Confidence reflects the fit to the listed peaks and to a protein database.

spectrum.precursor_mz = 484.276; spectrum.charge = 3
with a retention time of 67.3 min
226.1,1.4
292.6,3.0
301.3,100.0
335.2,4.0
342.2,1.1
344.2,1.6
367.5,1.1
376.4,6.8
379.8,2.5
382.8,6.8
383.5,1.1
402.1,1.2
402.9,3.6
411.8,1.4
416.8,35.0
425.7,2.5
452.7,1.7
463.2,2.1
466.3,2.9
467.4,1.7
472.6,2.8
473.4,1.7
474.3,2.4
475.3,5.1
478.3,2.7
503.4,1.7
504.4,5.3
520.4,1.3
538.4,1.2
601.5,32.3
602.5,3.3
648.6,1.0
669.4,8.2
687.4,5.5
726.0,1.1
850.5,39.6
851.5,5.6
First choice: [TMT6plex]-LC[Carbamidomethyl]PSYPQK[TMT6plex]
Chance of being right: 99%
Alternatives: none
Mods: a TMT 6/10/11-plex tag on the N-terminus, carbamidomethylation on C2 and a TMT 6/10/11-plex tag on K8
Molecular formula: C60[13C]8H109N13[15N]2O17S
Monoisotopic mass: 1449.8056 Da
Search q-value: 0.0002
Protein match: Phosphatidylinositol-3,5-bisphosphate 3-phosphatase MTMR4 (MTMR4, Q9NYA4)
Species: Homo sapiens
Order not fixed by the main ion series: L1-C2, P3-S4
Fragment ions: {"y1": 376.4, "y2": 504.4, "y3": 601.5, "y3^2": 301.3, "y4^2": 382.8, "b2": 503.4, "b4": 687.4, "b5": 850.5, "b5^2": 425.7, "b6^2": 474.3, "b4-H2O": 669.4, "b5-H2O^2": 416.8, "precursor-H2O^3": 478.3, "y3 M+1": 602.5}

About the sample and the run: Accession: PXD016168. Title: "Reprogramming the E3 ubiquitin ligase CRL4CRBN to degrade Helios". Taxonomy: Homo sapiens. The digesting enzyme was trypsin. Fragmentation was carried out by CID, with Orbitrap Fusion Lumos as the instrument. Low-resolution MS/MS; allow 0.5 m/z on fragment masses.